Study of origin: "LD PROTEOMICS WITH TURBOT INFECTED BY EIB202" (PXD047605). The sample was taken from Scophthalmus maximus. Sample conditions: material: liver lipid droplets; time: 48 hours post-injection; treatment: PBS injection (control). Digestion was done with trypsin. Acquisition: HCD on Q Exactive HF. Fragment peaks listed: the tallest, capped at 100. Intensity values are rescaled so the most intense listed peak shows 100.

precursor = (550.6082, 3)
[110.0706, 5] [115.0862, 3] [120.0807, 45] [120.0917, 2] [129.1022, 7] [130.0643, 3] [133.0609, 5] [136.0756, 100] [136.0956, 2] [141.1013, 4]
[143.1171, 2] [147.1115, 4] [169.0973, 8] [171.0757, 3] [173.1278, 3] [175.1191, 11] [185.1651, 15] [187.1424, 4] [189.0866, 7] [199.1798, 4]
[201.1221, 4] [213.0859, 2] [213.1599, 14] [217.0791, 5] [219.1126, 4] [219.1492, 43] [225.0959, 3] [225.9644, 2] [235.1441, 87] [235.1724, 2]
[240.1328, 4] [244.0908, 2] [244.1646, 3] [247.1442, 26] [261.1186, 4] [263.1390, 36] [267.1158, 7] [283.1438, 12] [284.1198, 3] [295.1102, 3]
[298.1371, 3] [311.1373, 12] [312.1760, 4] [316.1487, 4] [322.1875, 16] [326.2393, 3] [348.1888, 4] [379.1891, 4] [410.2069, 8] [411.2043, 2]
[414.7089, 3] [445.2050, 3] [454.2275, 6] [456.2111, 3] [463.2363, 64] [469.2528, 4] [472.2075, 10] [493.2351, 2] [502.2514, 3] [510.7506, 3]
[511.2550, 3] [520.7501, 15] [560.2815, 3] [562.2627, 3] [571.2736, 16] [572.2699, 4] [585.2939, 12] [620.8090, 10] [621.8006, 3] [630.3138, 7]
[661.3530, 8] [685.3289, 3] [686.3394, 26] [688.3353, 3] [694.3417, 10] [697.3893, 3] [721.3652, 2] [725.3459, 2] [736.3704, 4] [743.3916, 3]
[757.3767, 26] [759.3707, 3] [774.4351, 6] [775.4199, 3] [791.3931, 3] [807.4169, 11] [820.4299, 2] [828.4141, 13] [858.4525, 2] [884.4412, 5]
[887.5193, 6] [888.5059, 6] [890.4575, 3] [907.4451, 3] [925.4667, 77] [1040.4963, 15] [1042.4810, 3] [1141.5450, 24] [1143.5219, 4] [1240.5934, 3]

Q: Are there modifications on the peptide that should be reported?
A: Yes, carbamidomethylation on C12.

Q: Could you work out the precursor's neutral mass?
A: 1648.803 Da; that is (m/z − 1.00728) times 3.

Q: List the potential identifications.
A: VYFVTDPAATLC[Carbamidomethyl]HR
P(correct): 99%
Not ruled out: none in contention

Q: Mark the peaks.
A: imm H at 110.07, imm F at 120.08, imm Y at 136.08, PA-28 internal at 141.10, PA internal at 169.10, VT-28 internal at 173.13, y1 at 175.12, VT internal at 201.12, DP internal at 213.09, FV-28 internal at 219.15, a2 at 235.14, PAA internal at 240.13, FV internal at 247.14, b2 at 263.14, YF-28 internal at 283.14, VTD-18 internal at 298.14, YF internal at 311.14, y2 at 312.18, VTD internal at 316.15, FVT internal at 348.19, y6^2 at 379.19, b3 at 410.21, y7^2 at 414.71, y8-18^2 at 454.23, y8^2 at 463.24, y3 at 472.21, YFVT internal at 511.26, y9^2 at 520.75, y10-18^2 at 562.26, y10^2 at 571.27, y4 at 585.29, y11^2 at 620.81, y5 at 686.34, y12^2 at 694.34, b6 at 725.35, y6 at 757.38, y7 at 828.41, y8 at 925.47, y9 at 1040.50, y10 at 1141.55

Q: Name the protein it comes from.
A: Death domain-associated protein 6 (F2P81_023031, A0A6A4RVC3), residues 83 to 96; the same sequence is also encoded elsewhere (other genes: 2).